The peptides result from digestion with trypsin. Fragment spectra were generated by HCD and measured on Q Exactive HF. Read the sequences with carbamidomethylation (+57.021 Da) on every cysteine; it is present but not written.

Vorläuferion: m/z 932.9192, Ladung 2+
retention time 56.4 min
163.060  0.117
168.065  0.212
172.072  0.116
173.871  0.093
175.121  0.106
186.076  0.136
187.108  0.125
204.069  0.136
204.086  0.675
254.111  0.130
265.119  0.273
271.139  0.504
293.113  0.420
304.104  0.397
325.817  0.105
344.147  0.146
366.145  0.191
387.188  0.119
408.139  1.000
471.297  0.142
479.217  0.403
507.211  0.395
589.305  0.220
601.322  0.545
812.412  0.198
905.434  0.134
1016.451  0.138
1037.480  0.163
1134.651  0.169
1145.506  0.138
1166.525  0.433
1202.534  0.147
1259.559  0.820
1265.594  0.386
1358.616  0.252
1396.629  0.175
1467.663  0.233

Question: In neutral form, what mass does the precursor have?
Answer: A neutral mass of 1863.824 Da follows from (m/z − 1.00728) × 2.

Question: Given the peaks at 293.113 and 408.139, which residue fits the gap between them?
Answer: The distance between the peaks is 115.026, which fits the residue mass of aspartate (D), 115.027.

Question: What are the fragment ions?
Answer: {"y5": 601.322, "y8 +DWN": 1016.451, "y9 +E": 1145.506, "y10 +G": 1202.534, "y11 +G": 1259.559, "y12 +V": 1358.616, "b2 +YE": 293.113, "b3 +D": 408.139, "b4 +V": 507.211, "y3-H2O": 387.188, "a2": 265.119, "internal-EDV": 344.147}

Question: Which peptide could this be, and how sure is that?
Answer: YEDVVGGEDWNPVEEK, 99%